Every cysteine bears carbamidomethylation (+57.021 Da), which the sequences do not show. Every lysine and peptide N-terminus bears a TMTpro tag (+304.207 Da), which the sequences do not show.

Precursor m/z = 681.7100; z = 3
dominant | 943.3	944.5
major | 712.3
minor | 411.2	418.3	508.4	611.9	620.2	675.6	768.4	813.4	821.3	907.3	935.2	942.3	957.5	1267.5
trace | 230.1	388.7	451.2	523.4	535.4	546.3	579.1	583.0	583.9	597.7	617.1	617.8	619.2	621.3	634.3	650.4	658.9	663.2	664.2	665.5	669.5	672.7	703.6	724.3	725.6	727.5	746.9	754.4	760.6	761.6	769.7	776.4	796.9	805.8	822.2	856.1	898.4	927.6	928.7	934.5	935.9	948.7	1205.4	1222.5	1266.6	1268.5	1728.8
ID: ISN[Deamidated]RPAFMPSEGK
Reliability: 50%
Alternative assignments: LSN[Deamidated]RPAFMPSEGK (50%)
The sequence fits with Ile and with Leu.
Precursor neutral mass: 2042.108 Da
Peak annotations (top candidate): 388.7 is b(4)++, 411.2 is y(5)++, 418.3 is b(1), 451.2 is y(1), 508.4 is y(2), 611.9 is b(8)++, 620.2 is b(3), 621.3 is b(3) 13C, 675.6 is prec-H2O+++, 712.3 is y(10)++, 724.3 is y(4), 768.4 is b(11)++, 769.7 is y(11)++, 776.4 is b(4), 796.9 is b(12)++, 813.4 is y(12)++, 821.3 is y(5), 822.2 is y(5) 13C, 934.5 is y(6)-H2O, 944.5 is b(6), 1222.5 is b(8), 1267.5 is y(9), 1268.5 is y(9) 13C

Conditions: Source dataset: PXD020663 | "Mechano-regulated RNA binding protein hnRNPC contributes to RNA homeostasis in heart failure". Sample origin: Homo sapiens. Proteolytic enzyme: trypsin. The measurements used Orbitrap Fusion Lumos as the mass spectrometer and CID for fragmentation. Fragments were measured at unit resolution, so match them within 0.5 m/z.